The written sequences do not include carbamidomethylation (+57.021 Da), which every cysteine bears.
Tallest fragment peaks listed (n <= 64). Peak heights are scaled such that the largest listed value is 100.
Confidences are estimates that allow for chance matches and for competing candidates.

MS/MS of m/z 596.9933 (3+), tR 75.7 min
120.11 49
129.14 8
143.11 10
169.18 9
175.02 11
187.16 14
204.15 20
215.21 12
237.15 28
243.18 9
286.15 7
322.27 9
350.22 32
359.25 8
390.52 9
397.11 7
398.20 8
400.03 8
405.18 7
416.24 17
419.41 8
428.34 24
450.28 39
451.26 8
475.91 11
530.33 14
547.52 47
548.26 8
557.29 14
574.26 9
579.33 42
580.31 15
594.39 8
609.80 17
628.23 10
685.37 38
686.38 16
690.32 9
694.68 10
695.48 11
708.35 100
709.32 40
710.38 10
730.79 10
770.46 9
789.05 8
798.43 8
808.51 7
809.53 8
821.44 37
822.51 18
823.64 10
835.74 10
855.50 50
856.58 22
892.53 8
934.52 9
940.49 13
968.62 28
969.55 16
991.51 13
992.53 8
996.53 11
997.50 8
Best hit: TRVAEQLGLIEEGAFR
Reliability: 99%
PTMs: none | Theoretical neutral mass: 1787.9530 Da | Explained intensity: 59% | Bonds covered: 10 of 15 | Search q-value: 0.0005 | Source protein: Aspartate--tRNA(Asp/Asn) ligase (aspS, A0ABU5LL13) | Residues: 414-429 | Observed mass: 1787.958 Da | Order taken from the database: T1-E5, G13-A14
Assignments: {"708.35": "y6", "855.50": "b8", "120.11": "immonium F", "579.33": "y5", "709.32": "y6 isotope", "450.28": "y4", "685.37": "b6", "821.44": "y7", "968.62": "b9", "428.34": "b4 or b8²⁺", "856.58": "b8 isotope", "822.51": "y7 isotope", "686.38": "b6 isotope", "969.55": "b9 isotope", "580.31": "y5 isotope", "557.29": "b5", "991.51": "y9", "175.02": "y1", "475.91": "b9-H2O²⁺", "934.52": "y8", "322.27": "y2", "770.46": "a7", "451.26": "y4 isotope", "798.43": "b7", "419.41": "b8-H2O²⁺", "992.53": "y9 isotope", "400.03": "b7²⁺"}

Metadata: Organisms in this study: Rhizobium sp. Leaf68 and Sphingomonas sp. Leaf257. Peptides were produced with trypsin as the protease. Acquisition details: instrument Orbitrap Fusion, fragmentation HCD. Fragment tolerance: 0.5 m/z.